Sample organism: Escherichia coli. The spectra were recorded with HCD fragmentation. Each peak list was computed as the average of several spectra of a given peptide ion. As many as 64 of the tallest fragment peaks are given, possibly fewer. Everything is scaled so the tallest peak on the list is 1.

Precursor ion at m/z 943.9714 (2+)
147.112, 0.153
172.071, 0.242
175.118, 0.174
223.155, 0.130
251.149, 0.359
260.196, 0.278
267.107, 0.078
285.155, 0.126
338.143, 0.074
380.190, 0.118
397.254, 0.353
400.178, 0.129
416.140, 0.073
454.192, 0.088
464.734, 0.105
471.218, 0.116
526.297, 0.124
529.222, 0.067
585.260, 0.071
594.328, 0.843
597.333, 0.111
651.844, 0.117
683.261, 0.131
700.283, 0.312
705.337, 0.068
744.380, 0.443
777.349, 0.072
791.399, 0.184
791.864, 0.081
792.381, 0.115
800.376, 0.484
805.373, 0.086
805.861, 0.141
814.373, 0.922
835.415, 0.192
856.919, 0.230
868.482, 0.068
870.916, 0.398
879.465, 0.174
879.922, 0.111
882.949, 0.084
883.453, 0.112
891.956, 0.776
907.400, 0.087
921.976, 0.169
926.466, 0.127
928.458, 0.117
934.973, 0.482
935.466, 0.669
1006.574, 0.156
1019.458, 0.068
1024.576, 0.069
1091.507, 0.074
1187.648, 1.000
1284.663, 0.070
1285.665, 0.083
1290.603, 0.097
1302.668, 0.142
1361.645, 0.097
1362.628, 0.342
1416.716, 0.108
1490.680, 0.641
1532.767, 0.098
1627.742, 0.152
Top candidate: GNLDANN(+0.98)YRTGIAEHIK
Conf.: 75%
Other contenders: GNIDANN(+0.98)YRTGIAEHIK 20%
Explained peaks, taking the likeliest candidate: 147.112 = y1, 172.071 = b2, 223.155 = HI-CO internal, 251.149 = HI internal, 260.196 = y2, 267.107 = EH internal, 285.155 = b3, 338.143 = AEH internal, 380.190 = EHI internal, 397.254 = y3, 400.178 = b4, 416.140 = DANN(+0.98) internal, 454.192 = b5-NH3, 471.218 = b5, 526.297 = y4, 585.260 = b6, 594.328 = y10++, 597.333 = y5, 651.844 = y11++, 683.261 = b7-NH3, 700.283 = b7, 744.380 = y13++, 805.373 = b15-H2O++, 805.861 = b15-NH3++, 814.373 = b15++, 868.482 = y8, 870.916 = b16++, 1006.574 = y9-H2O, 1019.458 = b9, 1024.576 = y9, 1187.648 = y10, 1284.663 = y11-H2O, 1285.665 = y11-H2O isotope, 1290.603 = b12, 1302.668 = y11, 1361.645 = b13, 1416.716 = y12, 1490.680 = b14, 1627.742 = b15